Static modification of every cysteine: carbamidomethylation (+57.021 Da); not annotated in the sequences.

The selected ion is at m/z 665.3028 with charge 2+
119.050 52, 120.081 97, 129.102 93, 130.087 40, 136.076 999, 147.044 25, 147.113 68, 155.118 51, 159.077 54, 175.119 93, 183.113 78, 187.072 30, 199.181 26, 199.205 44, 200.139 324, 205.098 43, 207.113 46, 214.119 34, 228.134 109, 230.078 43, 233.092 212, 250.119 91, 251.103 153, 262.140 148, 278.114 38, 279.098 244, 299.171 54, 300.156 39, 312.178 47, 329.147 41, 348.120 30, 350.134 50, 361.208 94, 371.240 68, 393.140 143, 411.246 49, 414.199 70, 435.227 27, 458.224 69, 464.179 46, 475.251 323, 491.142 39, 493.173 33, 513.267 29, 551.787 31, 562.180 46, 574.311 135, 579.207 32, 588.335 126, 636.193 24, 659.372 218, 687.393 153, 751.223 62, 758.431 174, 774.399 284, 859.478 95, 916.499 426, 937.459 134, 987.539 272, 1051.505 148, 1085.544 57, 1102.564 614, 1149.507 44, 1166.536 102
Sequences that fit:
- YDNYDAINVDK	99%
Formula: C58H84N14O22
Intensity explained: 58%
Backbone bonds with an ion: 10 of 10
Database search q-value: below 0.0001
Measured neutral mass: 1328.591 Da
Stretches of unproven order: none
Interpreted peaks: {"136.076": "imm. Y", "200.139": "int(IN-CO)", "475.251": "y4", "774.399": "y7", "279.098": "b2", "659.372": "y6", "251.103": "a2", "262.140": "y2", "1051.505": "y9", "393.140": "b3", "937.459": "y8", "588.335": "y5", "228.134": "int(IN)", "1166.536": "y10", "361.208": "y3", "129.102": "y1-H2O", "250.119": "int(NY-CO)", "414.199": "int(DAIN)", "458.224": "y4-NH3", "147.113": "y1", "159.077": "int(DA-CO)", "299.171": "int(AIN)", "350.134": "int(YDA)", "464.179": "int(NYDA)", "1149.507": "y10-NH3", "230.078": "int(DN)", "329.147": "int(NVD)", "130.087": "y1-NH3", "300.156": "int(DAI)", "278.114": "int(NY)", "214.119": "int(NV)", "187.072": "int(DA)"}

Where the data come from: Sample conditions: organism: Treponema phagedenis; material: cell pellet. Cleaved with trypsin. These spectra were measured on Q Exactive.